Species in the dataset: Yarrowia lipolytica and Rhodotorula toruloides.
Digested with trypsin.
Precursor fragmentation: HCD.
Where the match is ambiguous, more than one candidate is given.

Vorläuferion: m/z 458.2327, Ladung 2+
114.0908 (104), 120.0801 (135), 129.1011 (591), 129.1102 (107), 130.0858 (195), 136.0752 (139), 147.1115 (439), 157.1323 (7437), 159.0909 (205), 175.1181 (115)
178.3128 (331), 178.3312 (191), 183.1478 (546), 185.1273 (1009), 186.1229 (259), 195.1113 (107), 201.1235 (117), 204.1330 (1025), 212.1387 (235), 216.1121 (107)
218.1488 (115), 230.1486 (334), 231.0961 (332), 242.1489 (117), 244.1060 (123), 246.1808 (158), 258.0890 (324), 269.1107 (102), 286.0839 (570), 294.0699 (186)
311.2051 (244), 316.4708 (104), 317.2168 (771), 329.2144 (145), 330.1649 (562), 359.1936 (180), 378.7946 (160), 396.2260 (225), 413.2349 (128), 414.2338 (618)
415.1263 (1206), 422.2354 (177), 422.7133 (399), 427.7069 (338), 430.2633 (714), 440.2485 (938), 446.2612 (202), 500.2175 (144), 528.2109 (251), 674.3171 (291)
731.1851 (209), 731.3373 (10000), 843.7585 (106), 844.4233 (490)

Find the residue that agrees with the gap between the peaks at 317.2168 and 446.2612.
Gap: 129.0444 | Match: glutamate (E) | Residue mass: 129.0426

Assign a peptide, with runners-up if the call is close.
{"AIGC[Nethylmaleimide]EIGK": 0.99}

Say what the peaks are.
129.1011 y1-H2O+; 130.0858 y1-NH3+; 147.1115 y1+; 157.1323 a2+; 185.1273 b2+; 186.1229 y2-H2O+; 204.1330 y2+; 242.1489 b3+; 258.0890 int(GC[Nethylmaleimide]-CO); 286.0839 int(GC[Nethylmaleimide]); 317.2168 y3+; 415.1263 int(GC[Nethylmaleimide]E); 422.7133 y7++; 446.2612 y4+; 528.2109 int(IGC[Nethylmaleimide]E); 674.3171 y5+; 731.3373 y6+; 844.4233 y7+

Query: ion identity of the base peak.
Peak m/z 731.3373 -> y6+: the last 6 residues (GCEIGK), charge 1+.

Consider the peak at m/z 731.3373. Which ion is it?
At m/z 731.3373: y6+, corresponding to the last 6 residues (GCEIGK), charge 1+.